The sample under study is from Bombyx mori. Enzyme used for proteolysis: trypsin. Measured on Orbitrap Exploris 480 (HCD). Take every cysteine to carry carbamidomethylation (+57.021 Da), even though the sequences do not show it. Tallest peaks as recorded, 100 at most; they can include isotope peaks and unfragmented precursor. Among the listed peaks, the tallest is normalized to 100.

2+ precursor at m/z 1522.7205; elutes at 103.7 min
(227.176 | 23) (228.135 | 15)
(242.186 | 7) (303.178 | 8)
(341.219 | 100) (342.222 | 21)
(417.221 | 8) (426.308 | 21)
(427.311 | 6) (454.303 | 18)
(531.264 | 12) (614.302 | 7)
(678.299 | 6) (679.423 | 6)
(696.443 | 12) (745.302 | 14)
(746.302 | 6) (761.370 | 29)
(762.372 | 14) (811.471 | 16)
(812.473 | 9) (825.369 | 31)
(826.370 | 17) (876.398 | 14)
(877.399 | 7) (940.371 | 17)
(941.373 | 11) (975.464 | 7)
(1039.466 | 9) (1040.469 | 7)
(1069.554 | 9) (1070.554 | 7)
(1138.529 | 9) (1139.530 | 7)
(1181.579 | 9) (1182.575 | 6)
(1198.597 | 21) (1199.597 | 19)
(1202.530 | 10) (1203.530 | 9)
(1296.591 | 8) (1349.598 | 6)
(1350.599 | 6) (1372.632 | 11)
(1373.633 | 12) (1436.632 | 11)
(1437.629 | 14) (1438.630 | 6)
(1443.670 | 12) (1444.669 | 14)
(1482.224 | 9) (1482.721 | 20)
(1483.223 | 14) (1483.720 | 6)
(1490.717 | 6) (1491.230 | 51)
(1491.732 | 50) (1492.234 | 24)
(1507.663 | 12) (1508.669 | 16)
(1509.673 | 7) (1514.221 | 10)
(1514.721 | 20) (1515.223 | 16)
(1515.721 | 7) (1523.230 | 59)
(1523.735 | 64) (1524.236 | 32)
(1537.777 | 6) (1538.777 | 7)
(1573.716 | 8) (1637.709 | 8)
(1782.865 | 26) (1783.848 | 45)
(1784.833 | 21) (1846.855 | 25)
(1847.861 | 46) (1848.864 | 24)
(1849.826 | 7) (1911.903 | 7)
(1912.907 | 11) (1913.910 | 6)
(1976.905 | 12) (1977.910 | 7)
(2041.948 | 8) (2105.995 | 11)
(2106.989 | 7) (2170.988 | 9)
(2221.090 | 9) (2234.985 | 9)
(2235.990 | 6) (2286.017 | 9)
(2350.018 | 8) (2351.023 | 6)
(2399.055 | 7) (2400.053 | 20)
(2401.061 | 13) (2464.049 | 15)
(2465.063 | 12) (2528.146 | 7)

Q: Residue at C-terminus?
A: Arginine, symbol R.

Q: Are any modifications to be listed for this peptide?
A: Yes, it carries oxidation on M21.

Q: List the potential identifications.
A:
1. LLNIKNDEEEPLEASFYVDFM[Oxidation]NNQR (confidence 0.99)

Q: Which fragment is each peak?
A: 341.219 b3, 1847.861 y15 isotope, 825.369 y6, 761.370 y6-CH4SO, 1846.855 y15, 1848.864 y15 2nd isotope, 227.176 b2, 1198.597 b10, 426.308 a4, 342.222 b3 isotope, 1514.721 parent-NH3++ isotope, 1199.597 b10 isotope, 454.303 b4, 826.370 y6 isotope, 1508.669 y12 isotope, 811.471 b7, 1515.223 parent-NH3++ 2nd isotope, 1444.669 y12-CH4SO isotope, 1437.629 y11 isotope, 762.372 y6-CH4SO isotope, 876.398 y7-CH4SO, 1507.663 y12, 1443.670 y12-CH4SO, 1373.633 y11-CH4SO isotope, 531.264 y4, 696.443 b6, 1912.907 y16-CH4SO isotope, 1436.632 y11, 1372.632 y11-CH4SO, 1202.530 y9, 1514.221 parent-NH3++, 1069.554 b9, 1138.529 y9-CH4SO, 812.473 b7 isotope, 1039.466 y8, 1203.530 y9 isotope, 1181.579 b10-NH3, 303.178 y2, 417.221 y3, 1515.721 parent-NH3++ 3rd isotope, 877.399 y7-CH4SO isotope, 1509.673 y12 2nd isotope, 1139.530 y9-CH4SO isotope, 975.464 y8-CH4SO, 1040.469 y8 isotope, 1538.777 b13 isotope, 614.302 y5-CH4SO, 2399.055 y20-CH4SO, 1911.903 y16-CH4SO, 1070.554 b9 isotope, 1350.599 y10 isotope, 1913.910 y16-CH4SO 2nd isotope, 427.311 a4 isotope, 1490.717 parent-CH4SO++, 1349.598 y10, 678.299 y5, 1438.630 y11 2nd isotope, 1182.575 b10-NH3 isotope, 1537.777 b13

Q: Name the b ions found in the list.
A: b2, b3, b4, b6, b7, b9, b10 and b13.

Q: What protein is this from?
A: Vitellogenin (VG, Q27309), residues 867 to 891 (other genes whose proteins hold it: 1).

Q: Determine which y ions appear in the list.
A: y2, y3, y4, y5, y6, y8, y9, y10, y11, y12 and y15.

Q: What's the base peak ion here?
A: The peak at m/z 341.219 is assigned to b3, which represents the first 3 residues (LLN), charge 1+.